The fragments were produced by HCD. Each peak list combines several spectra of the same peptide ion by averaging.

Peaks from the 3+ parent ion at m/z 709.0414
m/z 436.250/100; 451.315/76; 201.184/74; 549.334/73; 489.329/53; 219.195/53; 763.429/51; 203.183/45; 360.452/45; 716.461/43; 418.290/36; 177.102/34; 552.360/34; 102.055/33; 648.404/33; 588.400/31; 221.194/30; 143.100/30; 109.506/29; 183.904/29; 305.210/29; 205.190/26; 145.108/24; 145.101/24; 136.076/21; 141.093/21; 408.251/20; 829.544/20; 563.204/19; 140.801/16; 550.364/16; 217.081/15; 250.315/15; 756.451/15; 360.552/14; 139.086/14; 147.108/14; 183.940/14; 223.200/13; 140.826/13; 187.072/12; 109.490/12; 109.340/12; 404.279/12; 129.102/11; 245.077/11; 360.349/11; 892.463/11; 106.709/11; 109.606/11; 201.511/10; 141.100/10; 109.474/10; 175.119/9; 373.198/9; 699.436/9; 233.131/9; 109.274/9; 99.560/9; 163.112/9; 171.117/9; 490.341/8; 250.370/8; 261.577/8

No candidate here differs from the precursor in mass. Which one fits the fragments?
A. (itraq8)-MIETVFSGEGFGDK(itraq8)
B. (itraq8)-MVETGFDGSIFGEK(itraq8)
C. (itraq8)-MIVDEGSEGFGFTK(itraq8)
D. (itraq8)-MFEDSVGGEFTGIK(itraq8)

C ((itraq8)-MIVDEGSEGFGFTK(itraq8)). Matches (b and y ions) = 3 for A, 2 for B, 9 for C and 2 for D.

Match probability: 99%
Peak assignments: immonium E = 102.055 | cleaved tag = 305.210 | a1 = 408.251 | b1 = 436.250 | y1 = 451.315 | b2 = 549.334 | y2 = 552.360 | b3 = 648.404 | y3 = 699.436 | y4 = 756.451 | b4 = 763.429 | b5 = 892.463